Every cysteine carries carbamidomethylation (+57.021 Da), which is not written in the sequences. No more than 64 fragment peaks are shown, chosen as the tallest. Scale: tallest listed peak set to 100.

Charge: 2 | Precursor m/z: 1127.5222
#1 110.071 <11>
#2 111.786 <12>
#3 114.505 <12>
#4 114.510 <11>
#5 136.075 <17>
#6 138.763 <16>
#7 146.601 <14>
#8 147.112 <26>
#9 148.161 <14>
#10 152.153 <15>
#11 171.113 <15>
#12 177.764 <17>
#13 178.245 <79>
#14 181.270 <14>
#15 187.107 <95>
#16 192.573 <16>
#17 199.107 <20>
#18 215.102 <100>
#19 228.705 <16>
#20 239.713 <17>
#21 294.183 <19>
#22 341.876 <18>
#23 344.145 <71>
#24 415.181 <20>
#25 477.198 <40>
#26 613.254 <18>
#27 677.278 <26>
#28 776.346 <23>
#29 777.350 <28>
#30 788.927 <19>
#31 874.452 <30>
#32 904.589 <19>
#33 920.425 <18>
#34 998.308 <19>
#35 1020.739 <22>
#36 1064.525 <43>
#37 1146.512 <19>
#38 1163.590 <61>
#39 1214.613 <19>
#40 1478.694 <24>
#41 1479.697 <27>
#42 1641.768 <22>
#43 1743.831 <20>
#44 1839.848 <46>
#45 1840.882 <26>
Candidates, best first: {"DVEAPTYDEAVW[+3.9949]EQIEEVK": "90%"}
Mods: oxidation to kynurenine on W12
Formula: C99H148N22O38
Error: -1.2 ppm
Backbone bonds with an ion: 9 of 18
Precursor neutral mass: 2253.030 Da
Residues the ladder does not order: D1-V2, P5-T6, D8-A10, E13-V18
Fragment matches: 215.102 b2; 187.107 a2; 344.145 b3; 1163.590 y9; 1839.848 y15; 1064.525 y8; 477.198 int PTYD; 874.452 y7; 1479.697 y12 M+1; 147.112 y1; 677.278 int PTYDEA; 1478.694 y12; 776.346 b7; 1641.768 y13; 199.107 int PT; 415.181 b4; 920.425 y15 2+; 136.075 Imm-Y; 171.113 int AV

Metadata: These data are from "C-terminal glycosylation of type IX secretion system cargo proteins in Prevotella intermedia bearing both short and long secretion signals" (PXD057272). Taxon: Prevotella intermedia ATCC 25611 = DSM 20706. Digestion of the proteins employed trypsin. Instrument = Orbitrap Fusion Lumos; fragmentation = HCD.